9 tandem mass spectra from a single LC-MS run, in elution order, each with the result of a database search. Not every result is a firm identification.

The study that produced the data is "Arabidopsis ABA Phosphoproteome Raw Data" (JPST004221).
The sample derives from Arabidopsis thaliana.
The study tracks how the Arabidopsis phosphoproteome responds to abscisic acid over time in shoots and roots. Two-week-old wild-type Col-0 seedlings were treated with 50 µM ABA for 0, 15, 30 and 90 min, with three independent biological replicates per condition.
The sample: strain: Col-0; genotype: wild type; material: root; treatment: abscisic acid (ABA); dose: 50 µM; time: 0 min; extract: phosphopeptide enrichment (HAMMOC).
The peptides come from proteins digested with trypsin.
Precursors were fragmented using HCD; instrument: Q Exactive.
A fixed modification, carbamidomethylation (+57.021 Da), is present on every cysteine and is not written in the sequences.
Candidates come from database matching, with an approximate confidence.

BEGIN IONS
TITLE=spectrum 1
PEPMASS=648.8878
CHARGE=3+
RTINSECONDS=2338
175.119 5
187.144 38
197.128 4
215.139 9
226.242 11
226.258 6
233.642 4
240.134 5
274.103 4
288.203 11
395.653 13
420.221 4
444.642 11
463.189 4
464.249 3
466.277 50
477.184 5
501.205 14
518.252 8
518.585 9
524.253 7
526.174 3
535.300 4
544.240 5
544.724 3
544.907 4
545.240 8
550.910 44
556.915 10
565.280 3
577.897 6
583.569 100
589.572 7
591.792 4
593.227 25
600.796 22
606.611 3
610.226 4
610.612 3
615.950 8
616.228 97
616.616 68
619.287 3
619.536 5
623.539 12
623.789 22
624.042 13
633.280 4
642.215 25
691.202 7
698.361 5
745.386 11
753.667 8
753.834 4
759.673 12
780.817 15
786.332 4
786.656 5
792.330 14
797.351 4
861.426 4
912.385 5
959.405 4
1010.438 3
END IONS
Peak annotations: 175.119: y1+ +R; 466.277: y4+ +PPP; 233.642: y4++; 633.280: y5+ +S[Phospho]; 959.405: y7+ +YY; 593.227: y13+++; 535.300: y5-H3PO4+; 698.361: y6-H3PO4+; 861.426: y7-H3PO4+; 444.642: b7-H3PO4++; 526.174: b8-H3PO4++; 691.202: b10-H3PO4++; 616.228: precursor-H3PO4+++
Shortlist:
#1 S[Phospho]RS[Phospho]RS[Phospho]GDYYS[Phospho]PPPR, 0.85
Calculated mass: 1943.6407 Da
Explained intensity: 26%
Order not shown by the fragments: R2-D7

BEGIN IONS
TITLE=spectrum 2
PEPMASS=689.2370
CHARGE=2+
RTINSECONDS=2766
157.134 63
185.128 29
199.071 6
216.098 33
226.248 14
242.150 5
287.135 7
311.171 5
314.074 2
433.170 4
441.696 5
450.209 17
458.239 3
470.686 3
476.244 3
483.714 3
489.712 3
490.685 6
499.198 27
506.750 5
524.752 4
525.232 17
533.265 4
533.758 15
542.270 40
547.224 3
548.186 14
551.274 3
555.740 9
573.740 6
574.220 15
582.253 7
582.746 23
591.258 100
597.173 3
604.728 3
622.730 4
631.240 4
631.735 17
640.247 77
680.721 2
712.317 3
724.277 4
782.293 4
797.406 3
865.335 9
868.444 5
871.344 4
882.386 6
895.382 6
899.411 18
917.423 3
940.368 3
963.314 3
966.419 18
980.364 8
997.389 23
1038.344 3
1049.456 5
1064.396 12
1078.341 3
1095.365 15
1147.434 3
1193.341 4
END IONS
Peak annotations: 314.074: y2+ +T[Phospho]N; 1193.341: y9+; 597.173: y9++; 185.128: b2+ +AL; 242.150: b3+ +G; 712.317: b6+ +S[Phospho]FR; 1064.396: b9+ +S[Phospho]NA; 216.098: y2-H3PO4+; 287.135: y3-H3PO4+; 724.277: y6-H3PO4+; 871.344: y7-H3PO4+; 1038.344: y8-H3PO4+; 1095.365: y9-H3PO4+; 548.186: y9-H3PO4++; 604.728: y10-H3PO4++; 311.171: b4-H3PO4+; 458.239: b5-H3PO4+; 895.382: b8-H3PO4+; 966.419: b9-H3PO4+; 483.714: b9-H3PO4++; 1147.434: b10-H3PO4+; 574.220: b10-H3PO4++; 157.134: a2+; 640.247: precursor-H3PO4++; 680.721: precursor-NH3++
Shortlist:
#1 ALGS[Phospho]FRS[Phospho]NAT[Phospho]N, 0.99
Calculated mass: 1376.4564 Da
Explained intensity: 43%
Order not shown by the fragments: A1-L2, S4-R6, S7-A9, T10-N11

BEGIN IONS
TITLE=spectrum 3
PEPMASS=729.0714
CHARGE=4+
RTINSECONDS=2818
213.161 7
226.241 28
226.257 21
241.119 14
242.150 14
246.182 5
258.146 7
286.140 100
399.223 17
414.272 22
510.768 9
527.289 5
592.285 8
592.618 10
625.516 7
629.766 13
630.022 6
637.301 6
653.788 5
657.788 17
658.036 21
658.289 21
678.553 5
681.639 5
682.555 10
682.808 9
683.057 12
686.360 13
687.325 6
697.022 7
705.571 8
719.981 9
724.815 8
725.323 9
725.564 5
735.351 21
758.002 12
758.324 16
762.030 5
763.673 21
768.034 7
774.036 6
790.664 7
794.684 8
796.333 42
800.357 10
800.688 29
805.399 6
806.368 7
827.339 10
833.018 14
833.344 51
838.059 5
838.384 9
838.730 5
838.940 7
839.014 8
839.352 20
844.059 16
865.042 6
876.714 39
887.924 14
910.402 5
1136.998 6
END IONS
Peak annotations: 246.182: y2+ +VK; 414.272: y4+ +PA; 510.768: y9++; 735.351: y13++; 887.924: y16++ +PAH; 592.285: y16+++; 681.639: y18+++ +ST[Phospho]; 719.981: y19+++ +D; 758.324: y20+++ +D; 796.333: y21+++ +N; 839.014: y22+++ +Q; 876.714: y23+++ +L; 657.788: y23++++; 682.555: y24++++ +V; 286.140: b3+ +DAV; 399.223: b4+ +L; 527.289: b5+ +Q; 242.150: y5-H3PO4++; 686.360: y13-H3PO4++; 838.940: y16-H3PO4++; 258.146: a3+; 724.815: precursor-NH3++++; 213.161: internal-VL; 592.618: y16+++ isotope; 658.036: y23++++ isotope; 658.289: y23++++ 2nd isotope; 682.808: y24++++ isotope; 683.057: y24++++ 2nd isotope; 839.352: y22+++ isotope
Shortlist:
#1 DAVLQNDDST[Phospho]PAHPGKS[Phospho]PVRSS[Phospho]PAVK, 0.50
#2 DAVLQNDDS[Phospho]TPAHPGKS[Phospho]PVRSS[Phospho]PAVK, 0.25
#3 DAVLQNDDST[Phospho]PAHPGKS[Phospho]PVRS[Phospho]SPAVK, 0.10
Localization is not certain.
Protein: CDPK-related kinase 2 (CRK2, Q9LJL9)

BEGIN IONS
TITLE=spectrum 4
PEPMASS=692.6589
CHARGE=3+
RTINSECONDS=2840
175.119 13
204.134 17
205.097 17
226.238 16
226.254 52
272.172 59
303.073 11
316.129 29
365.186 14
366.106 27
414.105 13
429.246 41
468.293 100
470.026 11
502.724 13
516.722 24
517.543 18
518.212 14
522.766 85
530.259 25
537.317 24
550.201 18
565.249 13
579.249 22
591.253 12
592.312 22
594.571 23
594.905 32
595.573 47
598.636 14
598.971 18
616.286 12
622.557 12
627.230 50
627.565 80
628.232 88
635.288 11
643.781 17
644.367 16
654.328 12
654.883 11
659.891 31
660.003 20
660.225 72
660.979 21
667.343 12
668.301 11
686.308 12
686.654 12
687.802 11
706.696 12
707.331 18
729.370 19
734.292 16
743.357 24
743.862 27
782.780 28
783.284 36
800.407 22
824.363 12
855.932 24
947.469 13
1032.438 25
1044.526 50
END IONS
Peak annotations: 204.134: y2+ +GK; 429.246: y4+ +PQ; 592.312: y5+ +Y; 729.370: y6+ +H; 365.186: y6++; 800.407: y7+ +A; 947.469: y8+ +F; 1044.526: y9+ +P; 522.766: y9++; 743.357: y13++; 855.932: y15++ +PK; 366.106: b3+ +PS[Phospho]T; 591.253: b5+ +PK; 1032.438: b9+; 516.722: b9++; 565.249: b10++ +P; 824.363: b14++; 660.003: precursor-H3PO4+++; 686.654: precursor-H2O+++; 616.286: internal-PFAHY; 667.343: internal-PKPNTE; 743.862: y13++ isotope
Shortlist:
#1 PS[Phospho]TPKPNTEPFAHYPQGK, 0.65
#2 PST[Phospho]PKPNTEPFAHYPQGK, 0.30
Localization is not certain.
Protein: AMP deaminase (AMPD, O80452)

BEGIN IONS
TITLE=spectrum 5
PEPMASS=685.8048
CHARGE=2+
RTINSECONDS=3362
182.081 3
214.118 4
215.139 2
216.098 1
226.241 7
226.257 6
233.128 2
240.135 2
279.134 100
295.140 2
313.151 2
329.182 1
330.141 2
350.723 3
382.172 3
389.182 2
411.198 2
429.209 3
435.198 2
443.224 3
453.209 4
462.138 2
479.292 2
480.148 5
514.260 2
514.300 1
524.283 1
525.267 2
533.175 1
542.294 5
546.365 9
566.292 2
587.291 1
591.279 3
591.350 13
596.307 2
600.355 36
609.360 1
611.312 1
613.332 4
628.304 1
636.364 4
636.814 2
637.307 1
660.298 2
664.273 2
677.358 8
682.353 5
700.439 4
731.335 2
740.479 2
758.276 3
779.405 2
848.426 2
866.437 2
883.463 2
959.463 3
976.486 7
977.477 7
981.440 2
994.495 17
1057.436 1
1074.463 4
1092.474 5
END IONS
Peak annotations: 182.081: y1+ +Y; 279.134: y2+ +P; 591.279: y5+ +PSQ; 758.276: y6+ +S[Phospho]; 214.118: b2+ +VN; 429.209: b4+ +SQ; 542.294: b5+ +L; 613.332: b6+ +A; 1092.474: b10+; 389.182: y3-H2O+; 660.298: y6-H3PO4+; 731.335: y7-H3PO4+; 411.198: b4-H2O+; 524.283: b5-H2O+; 525.267: b5-NH3+; 596.307: b6-NH3+; 682.353: b7-H3PO4+; 779.405: b8-H3PO4+; 866.437: b9-H3PO4+; 994.495: b10-H3PO4+; 1074.463: b10-H2O+; 514.300: a5+; 636.814: precursor-H3PO4++; 216.098: internal-SQ; 295.140: internal-PSQ-H2O; 313.151: internal-PSQ; 329.182: internal-SQL; 330.141: internal-NSQ; 443.224: internal-NSQL; 480.148: internal-S[Phospho]PSQ
Shortlist:
#1 VNSQLAS[Phospho]PSQPY, 0.99
Calculated mass: 1369.5915 Da
Explained intensity: 56%
Order not shown by the fragments: V1-N2, S3-Q4, P8-Q10

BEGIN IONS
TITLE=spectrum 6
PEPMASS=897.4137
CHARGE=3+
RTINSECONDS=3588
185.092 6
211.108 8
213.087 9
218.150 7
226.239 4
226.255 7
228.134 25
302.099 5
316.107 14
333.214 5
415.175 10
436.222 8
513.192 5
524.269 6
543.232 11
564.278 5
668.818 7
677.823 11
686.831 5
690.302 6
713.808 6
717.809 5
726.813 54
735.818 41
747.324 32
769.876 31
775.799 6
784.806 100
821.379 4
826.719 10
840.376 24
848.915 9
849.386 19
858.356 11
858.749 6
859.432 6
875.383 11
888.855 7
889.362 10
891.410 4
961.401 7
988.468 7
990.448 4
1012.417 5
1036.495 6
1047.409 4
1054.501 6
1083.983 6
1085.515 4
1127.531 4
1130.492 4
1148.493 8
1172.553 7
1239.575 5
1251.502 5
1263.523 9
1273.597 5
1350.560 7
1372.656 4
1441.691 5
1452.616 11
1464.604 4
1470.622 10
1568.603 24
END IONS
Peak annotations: 333.214: y3+ +SVK; 1085.515: y10+; 1172.553: y11+ +S; 1273.597: y12+ +T; 1441.691: y14+ +PA; 769.876: y15++ +P; 1083.983: y21++; 1239.575: y24++ +PTL; 826.719: y24+++; 213.087: b2+ +PD; 524.269: b5+ +PTL; 1054.501: b11-H3PO4+; 185.092: a2+; 891.410: precursor-H2O+++
Shortlist:
#1 PDPTLS[Phospho]TTASTPPATSSGDENHISVK, 0.30
#2 PDPTLSTTAST[Phospho]PPATSSGDENHISVK, 0.25
#3 PDPTLSTTAS[Phospho]TPPATSSGDENHISVK, 0.20
#4 PDPTLST[Phospho]TASTPPATSSGDENHISVK, 0.05
Localization is not certain.

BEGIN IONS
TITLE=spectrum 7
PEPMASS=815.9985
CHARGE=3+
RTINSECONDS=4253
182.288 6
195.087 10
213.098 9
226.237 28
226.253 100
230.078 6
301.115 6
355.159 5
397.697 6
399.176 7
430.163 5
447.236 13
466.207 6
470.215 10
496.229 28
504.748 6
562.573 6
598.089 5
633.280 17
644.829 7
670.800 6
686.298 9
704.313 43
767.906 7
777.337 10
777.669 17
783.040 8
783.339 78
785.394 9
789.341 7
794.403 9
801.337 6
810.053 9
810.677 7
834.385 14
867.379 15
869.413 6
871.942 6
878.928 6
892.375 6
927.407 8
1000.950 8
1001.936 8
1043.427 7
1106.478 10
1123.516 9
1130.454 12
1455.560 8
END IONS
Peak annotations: 213.098: y2+ +GH; 496.229: y4+ +PW; 892.375: y7+ +S[Phospho]TK; 1106.478: y9+ +DV; 195.087: b2+ +HG; 399.176: b4+ +GF; 470.215: b5+ +A; 633.280: b6+ +Y; 704.313: b7+ +A; 867.379: b8+ +Y; 1455.560: b13+; 794.403: y7-H3PO4+; 397.697: y7-H3PO4++; 447.236: y8-H3PO4++; 504.748: y9-H3PO4++; 1123.516: y10-H3PO4+; 686.298: b7-H2O+; 783.339: precursor-H3PO4+++; 230.078: internal-ND
Shortlist:
#1 HGGFAYAYNDEDDVS[Phospho]TKPWGH, 0.80
#2 HGGFAYAYNDEDDVST[Phospho]KPWGH, 0.20
Localization is not certain.

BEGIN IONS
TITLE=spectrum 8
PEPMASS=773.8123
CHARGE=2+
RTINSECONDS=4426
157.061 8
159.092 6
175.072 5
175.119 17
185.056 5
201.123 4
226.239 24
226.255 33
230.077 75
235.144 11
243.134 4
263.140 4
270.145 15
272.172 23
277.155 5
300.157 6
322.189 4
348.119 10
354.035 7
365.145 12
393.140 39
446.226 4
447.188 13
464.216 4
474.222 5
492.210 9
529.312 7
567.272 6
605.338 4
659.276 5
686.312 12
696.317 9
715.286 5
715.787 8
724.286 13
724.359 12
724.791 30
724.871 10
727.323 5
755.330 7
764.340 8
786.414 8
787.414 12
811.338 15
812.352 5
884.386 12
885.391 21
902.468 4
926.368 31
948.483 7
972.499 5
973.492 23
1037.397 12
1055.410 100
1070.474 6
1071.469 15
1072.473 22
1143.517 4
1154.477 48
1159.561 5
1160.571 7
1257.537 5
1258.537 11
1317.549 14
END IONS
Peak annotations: 175.119: y1+ +R; 322.189: y2+ +F; 567.272: y4+ +NM; 696.317: y5+ +E; 811.338: y6+ +D; 926.368: y7+ +D; 1055.410: y8+ +E; 1154.477: y9+ +V; 1317.549: y10+ +Y; 659.276: y10++; 230.077: b2+ +N[Deamidated]N; 393.140: b3+ +Y; 492.210: b4+ +V; 1037.397: y8-H2O+; 365.145: a3+; 464.216: a4+; 235.144: internal-YV-CO; 263.140: internal-YV
Shortlist:
#1 N[Deamidated]NYVEDDENMFR, 0.65
#2 NN[Deamidated]YVEDDENMFR, 0.35
Localization is not certain.
Protein: Glycylpeptide N-tetradecanoyltransferase 1 (NMT1, Q9LTR9)

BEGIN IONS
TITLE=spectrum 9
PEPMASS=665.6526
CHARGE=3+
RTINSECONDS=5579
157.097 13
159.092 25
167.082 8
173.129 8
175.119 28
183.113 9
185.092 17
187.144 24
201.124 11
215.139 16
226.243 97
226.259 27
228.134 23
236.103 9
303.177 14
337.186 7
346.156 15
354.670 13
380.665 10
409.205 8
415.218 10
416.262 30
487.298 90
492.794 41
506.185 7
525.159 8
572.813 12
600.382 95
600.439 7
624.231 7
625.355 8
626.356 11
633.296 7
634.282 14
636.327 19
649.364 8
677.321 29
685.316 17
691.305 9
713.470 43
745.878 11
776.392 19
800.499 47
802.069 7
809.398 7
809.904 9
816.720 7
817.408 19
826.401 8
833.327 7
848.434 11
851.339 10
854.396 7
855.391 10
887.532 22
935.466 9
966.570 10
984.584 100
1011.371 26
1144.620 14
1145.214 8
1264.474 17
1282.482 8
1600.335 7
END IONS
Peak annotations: 175.119: y1+ +R; 303.177: y2+ +Q; 416.262: y3+ +L; 487.298: y4+ +A; 600.382: y5+ +L; 713.470: y6+ +I; 800.499: y7+ +S; 887.532: y8+ +S; 984.584: y9+ +P; 492.794: y9++; 1144.620: y10+ +C; 572.813: y10++; 228.134: b2+ +IN; 634.282: b6+; 691.305: b7+ +G; 851.339: b8+ +C; 1011.371: b9+ +C; 1282.482: b12+ +PSS; 966.570: y9-H2O+; 833.327: b8-H2O+; 1264.474: b12-H2O+; 157.097: internal-PS-CO; 167.082: internal-PS-H2O; 173.129: internal-SI-CO; 183.113: internal-SI-H2O; 185.092: internal-PS; 201.124: internal-SI; 525.159: internal-FGCC
Shortlist:
#1 INN[Deamidated]GSFGCCPSSILALQR, 0.90
Calculated mass: 1993.9350 Da
Explained intensity: 58%
Order not shown by the fragments: I1-N2, N3-F6